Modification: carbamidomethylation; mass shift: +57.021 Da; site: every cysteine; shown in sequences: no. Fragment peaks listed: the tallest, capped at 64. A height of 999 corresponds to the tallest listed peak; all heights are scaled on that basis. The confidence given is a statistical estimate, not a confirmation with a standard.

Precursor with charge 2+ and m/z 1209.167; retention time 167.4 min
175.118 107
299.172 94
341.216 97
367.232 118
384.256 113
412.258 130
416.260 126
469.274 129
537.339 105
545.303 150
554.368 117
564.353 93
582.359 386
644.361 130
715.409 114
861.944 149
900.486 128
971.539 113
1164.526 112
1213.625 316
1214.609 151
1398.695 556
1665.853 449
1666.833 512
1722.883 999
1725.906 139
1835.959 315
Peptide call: LAVGLGAIGPGIGQGNAAGQAVEGIAR (near certain)
Formula: C104H177N33O33
Backbone bonds with an ion: 12 of 26
Precursor neutral mass: 2416.319 Da
Specificity: one end was not made by the enzyme
Annotated peaks: [(175.118, "y1 +R"), (416.260, "y4 +GIA"), (545.303, "y5 +E"), (644.361, "y6 +V"), (715.409, "y7 +A"), (900.486, "y9 +GQ"), (1213.625, "y13"), (1398.695, "y15 +GQ"), (1665.853, "y18 +PGI"), (1722.883, "y19 +G"), (861.944, "y19(2+)"), (1835.959, "y20 +I"), (341.216, "b4"), (582.359, "b7 +LGA"), (564.353, "b7-H2O"), (554.368, "a7"), (299.172, "int IGQ")]

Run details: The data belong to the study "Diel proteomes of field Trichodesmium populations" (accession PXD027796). The sample: organism: Trichodesmium; material: colonies of mixed morphology; setting: open ocean surface, subtropical Atlantic; extract: SDS protein extract, tryptic digest. Proteins were subjected to digestion with trypsin. The data come from Q Exactive HF.